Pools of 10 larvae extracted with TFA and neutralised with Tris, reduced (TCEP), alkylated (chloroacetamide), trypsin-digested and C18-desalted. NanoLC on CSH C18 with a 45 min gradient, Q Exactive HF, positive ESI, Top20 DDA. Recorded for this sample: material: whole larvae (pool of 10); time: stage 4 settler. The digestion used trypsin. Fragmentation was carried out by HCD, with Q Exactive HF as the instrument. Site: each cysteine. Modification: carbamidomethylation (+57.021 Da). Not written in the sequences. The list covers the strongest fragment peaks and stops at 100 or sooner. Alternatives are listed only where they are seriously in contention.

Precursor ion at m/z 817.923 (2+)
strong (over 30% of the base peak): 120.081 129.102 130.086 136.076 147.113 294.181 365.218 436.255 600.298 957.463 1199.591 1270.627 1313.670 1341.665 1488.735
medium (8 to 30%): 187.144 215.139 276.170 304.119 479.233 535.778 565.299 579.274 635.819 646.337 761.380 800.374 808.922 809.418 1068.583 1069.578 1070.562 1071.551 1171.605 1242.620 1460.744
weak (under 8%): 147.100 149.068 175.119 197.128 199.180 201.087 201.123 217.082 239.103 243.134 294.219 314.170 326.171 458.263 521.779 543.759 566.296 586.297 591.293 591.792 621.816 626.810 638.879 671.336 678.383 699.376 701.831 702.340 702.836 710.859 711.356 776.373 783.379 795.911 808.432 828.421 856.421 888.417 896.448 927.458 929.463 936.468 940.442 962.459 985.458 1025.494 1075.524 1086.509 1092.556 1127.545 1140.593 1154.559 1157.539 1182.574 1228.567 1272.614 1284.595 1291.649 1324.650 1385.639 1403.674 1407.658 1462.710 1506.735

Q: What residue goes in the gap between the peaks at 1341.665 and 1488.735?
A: The separation is 147.070, consistent with phenylalanine (F) at residue mass 147.068.

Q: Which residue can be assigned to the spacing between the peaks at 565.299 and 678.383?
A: Gap 113.084: leucine or isoleucine (L/I), residue mass 113.084.

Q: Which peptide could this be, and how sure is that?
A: LTEAQREEIEAAFK
Certainty: 99%
Other possibilities: none close

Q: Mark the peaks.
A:
b12 1341.665
y2 294.181
y1 147.113
immonium F 120.081
y1-H2O 129.102
b10 1199.591
b11 1270.627
b13 1488.735
b10²⁺ 600.298
y4 436.255
y3 365.218
a12 1313.670
b8 957.463
y1-NH3 130.086
a13 1460.744
b11²⁺ 635.819
y11²⁺ 646.337
precursor-H2O²⁺ isotope 809.418
b2 215.139
precursor-H2O²⁺ 808.922
y2-H2O 276.170
y5 565.299
b9²⁺ 535.778
a2 187.144
b8²⁺ 479.233
y13²⁺ 761.380
y6 678.383
b2-H2O 197.128
y12²⁺ isotope 711.356
b3-H2O 326.171
b12²⁺ 671.336
a8 929.463
y8 936.468
EA internal 201.087
b11-H2O²⁺ 626.810
b7 828.421
y12²⁺ 710.859
y12-NH3²⁺ isotope 702.836
b6 699.376
IEA internal 314.170
EI internal 243.134
y12-NH3²⁺ 702.340
y12-NH3 1403.674
b10-NH3 1182.574
b12-NH3 1324.650
b8-NH3 940.442
b10-H2O²⁺ 591.293

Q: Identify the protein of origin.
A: EF-hand domain-containing protein (pdam_00014567, A0A3M6TPH9, Pocillopora damicornis), residues 5 to 18.

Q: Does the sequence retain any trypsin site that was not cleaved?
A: Count: 1. Location: after R6.